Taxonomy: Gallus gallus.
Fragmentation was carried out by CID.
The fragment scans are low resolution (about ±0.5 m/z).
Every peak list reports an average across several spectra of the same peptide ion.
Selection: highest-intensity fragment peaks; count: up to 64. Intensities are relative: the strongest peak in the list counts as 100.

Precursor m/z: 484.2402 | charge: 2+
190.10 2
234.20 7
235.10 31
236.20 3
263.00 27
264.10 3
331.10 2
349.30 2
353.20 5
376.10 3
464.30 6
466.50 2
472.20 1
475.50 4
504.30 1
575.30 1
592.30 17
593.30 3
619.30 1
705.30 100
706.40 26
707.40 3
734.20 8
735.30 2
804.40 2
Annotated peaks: 234.20 (y2 +SK), 349.30 (y3 +D), 464.30 (y4 +D), 592.30 (y5 +Q), 705.30 (y6 +I), 353.20 (y6 2+), 263.00 (b2 +YV), 376.10 (b3 +I), 504.30 (b4 +Q), 619.30 (b5 +D), 734.20 (b6 +D), 235.10 (a2), 593.30 (y5 isotope), 706.40 (y6 isotope), 735.30 (b6 isotope)
Sequence: YVIQDDSK, probability 99%
PTMs: none
Elemental formula: C42H66N10O16
Matched intensity: 91%
Order not fixed by the main ion series: Y1-V2, S7-K8